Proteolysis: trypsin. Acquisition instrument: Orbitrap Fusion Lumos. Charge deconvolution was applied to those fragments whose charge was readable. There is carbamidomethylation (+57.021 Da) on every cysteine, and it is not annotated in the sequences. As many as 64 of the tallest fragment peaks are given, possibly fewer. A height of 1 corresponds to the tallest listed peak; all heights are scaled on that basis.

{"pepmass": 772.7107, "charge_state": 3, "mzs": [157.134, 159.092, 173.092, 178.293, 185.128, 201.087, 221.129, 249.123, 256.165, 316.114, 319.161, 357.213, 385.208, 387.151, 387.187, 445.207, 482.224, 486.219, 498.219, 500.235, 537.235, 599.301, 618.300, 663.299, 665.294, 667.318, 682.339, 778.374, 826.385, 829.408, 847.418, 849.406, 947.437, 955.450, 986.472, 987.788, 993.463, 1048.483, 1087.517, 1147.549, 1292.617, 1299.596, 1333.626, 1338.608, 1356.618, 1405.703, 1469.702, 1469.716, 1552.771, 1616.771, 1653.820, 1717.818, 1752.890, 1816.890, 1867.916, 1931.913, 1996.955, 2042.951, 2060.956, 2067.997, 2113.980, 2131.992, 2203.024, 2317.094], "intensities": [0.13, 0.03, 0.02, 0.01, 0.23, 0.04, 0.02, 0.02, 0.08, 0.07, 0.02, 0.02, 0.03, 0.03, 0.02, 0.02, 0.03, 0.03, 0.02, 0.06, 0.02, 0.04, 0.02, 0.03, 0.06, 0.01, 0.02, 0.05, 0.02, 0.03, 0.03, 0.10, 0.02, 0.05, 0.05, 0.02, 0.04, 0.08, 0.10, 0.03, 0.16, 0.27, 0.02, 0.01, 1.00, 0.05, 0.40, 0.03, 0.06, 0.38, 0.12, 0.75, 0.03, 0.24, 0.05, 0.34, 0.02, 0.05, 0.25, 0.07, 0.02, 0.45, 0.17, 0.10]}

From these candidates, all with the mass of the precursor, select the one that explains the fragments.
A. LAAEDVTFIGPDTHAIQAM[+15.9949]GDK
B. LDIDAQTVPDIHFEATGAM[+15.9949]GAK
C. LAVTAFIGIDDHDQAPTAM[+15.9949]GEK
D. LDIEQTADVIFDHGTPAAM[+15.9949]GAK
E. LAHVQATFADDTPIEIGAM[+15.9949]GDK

Answer: A, LAAEDVTFIGPDTHAIQAM[+15.9949]GDK.

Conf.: 0.99
Peak labels: [(157.13, "a2"), (173.09, "int AE-CO"), (185.13, "b2"), (201.09, "int AE"), (221.13, "int TF-CO"), (249.12, "int TF"), (256.17, "b3"), (316.11, "int AED"), (319.16, "y3"), (357.21, "a4"), (385.21, "b4"), (387.15, "int AAED"), (482.22, "b5-H2O"), (500.24, "b5"), (537.24, "y5"), (599.30, "b6"), (665.29, "y6"), (682.34, "b7-H2O"), (778.37, "y7"), (829.41, "b8-H2O"), (847.42, "b8"), (849.41, "y8"), (986.47, "y9"), (1087.52, "y10"), (1292.62, "y13-CH4SO"), (1299.60, "y12"), (1338.61, "y13-H2O"), (1356.62, "y13"), (1405.70, "y14-CH4SO"), (1469.70, "y14"), (1552.77, "y15-CH4SO"), (1616.77, "y15"), (1653.82, "y16-CH4SO"), (1717.82, "y16"), (1752.89, "y17-CH4SO"), (1816.89, "y17"), (1867.92, "y18-CH4SO"), (1931.91, "y18"), (1996.96, "y19-CH4SO"), (2042.95, "y19-H2O"), (2060.96, "y19"), (2068.00, "y20-CH4SO"), (2113.98, "y20-H2O"), (2131.99, "y20"), (2203.02, "y21")]